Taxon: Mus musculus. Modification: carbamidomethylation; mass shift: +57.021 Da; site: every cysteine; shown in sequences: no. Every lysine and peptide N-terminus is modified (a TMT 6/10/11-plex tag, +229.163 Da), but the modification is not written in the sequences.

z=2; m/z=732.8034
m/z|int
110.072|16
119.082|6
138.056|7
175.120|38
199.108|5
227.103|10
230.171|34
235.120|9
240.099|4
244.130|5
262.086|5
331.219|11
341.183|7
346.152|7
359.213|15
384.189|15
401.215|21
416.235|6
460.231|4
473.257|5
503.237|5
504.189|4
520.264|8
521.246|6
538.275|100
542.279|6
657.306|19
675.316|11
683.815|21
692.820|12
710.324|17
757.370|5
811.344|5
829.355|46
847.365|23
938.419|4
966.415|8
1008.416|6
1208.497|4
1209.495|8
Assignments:
mz,ion
175.120,y1
401.215,y3
538.275,y4
710.324,y6
359.213,b1
416.235,b2
473.257,b3
384.189,y3-NH3
520.264,y4-H2O
521.246,y4-NH3
1008.416,y10-H3PO4
542.279,b4-H3PO4
657.306,b5-H3PO4
829.355,b7-H3PO4
966.415,b8-H3PO4
331.219,a1
683.815,precursor-H3PO4++
199.108,internal PE-CO
227.103,internal PE
235.120,internal HP
110.072,imm. H
230.171,whole tag
Putative peptide: EGGS(+79.97)DGDHPER [high, 99%]
Mods: phosphorylation on S4
Theoretical neutral mass: 1463.5881 Da
Bond coverage: 7 of 10
From protein: 17S U2 SnRNP complex component HTATSF1 (Htatsf1, Q8BGC0)
Position in protein: 452-462
Protein's organism: Mus musculus
Precursor neutral mass: 1463.592 Da
Residues the ladder does not order: S4-D5, G6-D7, P9-E10